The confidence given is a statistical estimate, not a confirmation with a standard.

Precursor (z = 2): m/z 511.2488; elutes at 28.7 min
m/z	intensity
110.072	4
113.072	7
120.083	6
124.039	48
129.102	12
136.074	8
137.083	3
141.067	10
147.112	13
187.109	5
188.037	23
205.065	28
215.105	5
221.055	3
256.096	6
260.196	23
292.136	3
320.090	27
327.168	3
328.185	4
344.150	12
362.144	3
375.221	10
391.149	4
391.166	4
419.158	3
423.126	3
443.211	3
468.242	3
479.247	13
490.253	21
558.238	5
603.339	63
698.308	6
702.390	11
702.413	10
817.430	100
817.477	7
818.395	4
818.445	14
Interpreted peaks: 147.11 = y1; 260.20 = y2; 375.22 = y3; 490.25 = y4; 603.34 = y5; 702.41 = y6; 817.43 = y7; 205.07 = b2; 320.09 = b3; 419.16 = b4; 129.10 = y1-H2O; 141.07 = b2-CH4SO; 468.24 = b5-CH4SO; 391.17 = a4; 479.25 = precursor-CH4SO 2+; 328.19 = DVI internal; 443.21 = DVID internal
Sequences that fit:
- GM(+15.99)DVIDDIK, secure, 99%
Elemental formula: C42H72N10O17S; Mass error: +3.2 ppm; Intensity explained: 64%; Cleavages seen: 7 of 8; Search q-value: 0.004; Measured neutral mass: 1020.483 Da

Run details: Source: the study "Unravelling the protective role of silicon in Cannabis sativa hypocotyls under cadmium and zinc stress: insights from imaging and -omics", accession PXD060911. Species sampled: Cannabis sativa. The sample: material: hypocotyl; treatment: cadmium + silicon. The peptides come from proteins digested with trypsin. The instrument in this experiment was TripleTOF 6600; ions were fragmented by CID.